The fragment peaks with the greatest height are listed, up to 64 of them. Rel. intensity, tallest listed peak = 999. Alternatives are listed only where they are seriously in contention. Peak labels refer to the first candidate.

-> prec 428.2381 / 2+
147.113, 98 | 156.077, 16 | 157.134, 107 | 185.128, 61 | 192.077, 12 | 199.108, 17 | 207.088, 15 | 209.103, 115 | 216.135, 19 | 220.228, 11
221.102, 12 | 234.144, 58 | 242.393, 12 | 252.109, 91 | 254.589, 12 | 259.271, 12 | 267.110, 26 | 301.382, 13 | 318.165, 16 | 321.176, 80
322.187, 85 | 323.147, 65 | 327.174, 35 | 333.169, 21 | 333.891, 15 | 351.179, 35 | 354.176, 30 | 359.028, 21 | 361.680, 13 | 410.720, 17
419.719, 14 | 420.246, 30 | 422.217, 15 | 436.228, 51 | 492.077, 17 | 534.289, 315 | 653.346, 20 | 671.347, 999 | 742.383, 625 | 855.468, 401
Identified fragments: 147.113 -> y1 +K; 234.144 -> y2 +S; 321.176 -> y3 +S; 420.246 -> y4 +V; 534.289 -> y5 +N; 671.347 -> y6 +H; 742.383 -> y7 +A; 185.128 -> b2 +IA; 322.187 -> b3 +H; 436.228 -> b4 +N; 216.135 -> y2-H2O; 327.174 -> y6-H2O^2+; 157.134 -> a2; 419.719 -> prec-NH3^2+; 855.468 -> prec; 209.103 -> AH internal; 252.109 -> HN internal; 323.147 -> AHN internal; 351.179 -> HNV internal; 422.217 -> AHNV internal
Leading candidate: IAHNVSSK, probability 99%
Mods: none; Elemental formula: C36H62N12O12; Calculated mass: 854.4610 Da; Error: +0.7 ppm; Backbone bonds with an ion: 7 of 7; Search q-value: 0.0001; Species: Homo sapiens

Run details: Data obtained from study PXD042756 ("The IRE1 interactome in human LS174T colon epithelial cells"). The biological material was derived from Homo sapiens. The sample: strain: LS174T; material: colon epithelial cell line. The proteins were cleaved with trypsin. The measurements were made on Q Exactive. Fragment m/z values are singly charged equivalents where a charge could be assigned, and as recorded otherwise.